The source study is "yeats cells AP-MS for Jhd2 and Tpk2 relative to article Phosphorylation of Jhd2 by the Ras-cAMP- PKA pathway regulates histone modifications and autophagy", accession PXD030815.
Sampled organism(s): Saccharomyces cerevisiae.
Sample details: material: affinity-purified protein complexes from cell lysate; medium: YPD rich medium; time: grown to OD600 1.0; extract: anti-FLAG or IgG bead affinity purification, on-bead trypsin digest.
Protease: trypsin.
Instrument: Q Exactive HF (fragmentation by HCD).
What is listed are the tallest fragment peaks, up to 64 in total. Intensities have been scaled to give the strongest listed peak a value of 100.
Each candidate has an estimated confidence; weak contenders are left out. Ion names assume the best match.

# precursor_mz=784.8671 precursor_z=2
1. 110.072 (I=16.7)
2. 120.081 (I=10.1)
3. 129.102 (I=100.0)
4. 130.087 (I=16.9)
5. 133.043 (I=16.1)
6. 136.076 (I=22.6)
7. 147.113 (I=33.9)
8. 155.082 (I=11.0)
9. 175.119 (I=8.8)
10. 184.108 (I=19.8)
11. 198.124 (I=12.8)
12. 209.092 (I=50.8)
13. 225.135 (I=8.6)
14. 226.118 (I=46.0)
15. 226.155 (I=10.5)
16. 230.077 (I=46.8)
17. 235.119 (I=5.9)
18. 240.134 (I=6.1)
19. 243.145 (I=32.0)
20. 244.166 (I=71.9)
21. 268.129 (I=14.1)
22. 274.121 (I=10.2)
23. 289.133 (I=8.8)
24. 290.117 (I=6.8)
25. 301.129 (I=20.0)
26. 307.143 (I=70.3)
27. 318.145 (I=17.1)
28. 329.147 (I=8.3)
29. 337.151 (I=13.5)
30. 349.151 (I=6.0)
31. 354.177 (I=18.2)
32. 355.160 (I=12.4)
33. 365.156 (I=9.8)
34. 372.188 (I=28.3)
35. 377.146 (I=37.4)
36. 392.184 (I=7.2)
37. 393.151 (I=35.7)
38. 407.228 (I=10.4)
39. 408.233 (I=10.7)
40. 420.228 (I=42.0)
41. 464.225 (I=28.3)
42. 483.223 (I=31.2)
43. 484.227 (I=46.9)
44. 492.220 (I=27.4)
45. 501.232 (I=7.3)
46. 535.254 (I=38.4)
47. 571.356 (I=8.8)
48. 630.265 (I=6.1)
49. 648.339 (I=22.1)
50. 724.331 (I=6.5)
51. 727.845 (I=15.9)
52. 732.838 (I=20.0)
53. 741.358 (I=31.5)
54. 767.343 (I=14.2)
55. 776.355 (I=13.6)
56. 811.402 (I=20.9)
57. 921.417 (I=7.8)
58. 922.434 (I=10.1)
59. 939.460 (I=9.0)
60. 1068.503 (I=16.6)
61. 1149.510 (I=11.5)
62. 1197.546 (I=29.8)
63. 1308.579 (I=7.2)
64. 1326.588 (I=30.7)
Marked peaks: 129.10: y1-18, 130.09: y1-17, 133.04: imm C(cam), 136.08: imm Y, 147.11: y1, 225.14: b2-18, 226.12: b2-17, 243.15: b2, 274.12: internal LC[Carbamidomethyl], 289.13: y2-18, 290.12: y2-17, 307.14: y2, 354.18: b3-18, 355.16: b3-17, 372.19: b3, 392.18: internal YLD, 420.23: y3, 483.22: b4-18, 501.23: b4, 535.25: y4, 648.34: y5, 727.85: y11^2, 776.36: parent-17^2, 811.40: y6, 922.43: y7-17, 939.46: y7, 1068.50: y8, 1149.51: b9, 1197.55: y9, 1308.58: y10-18, 1326.59: y10
ID: NKEEEQYLDLC[Carbamidomethyl]K (prob. 99%)
Formula: C66H105N17O25S
Precursor mass error: +0.5 ppm
Intensity explained: 53%
Bonds covered: 11 of 11
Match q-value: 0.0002
Protein match: Thymidylate synthase (CDC21, P06785)
Residues: 7-18
Precursor neutral mass: 1567.720 Da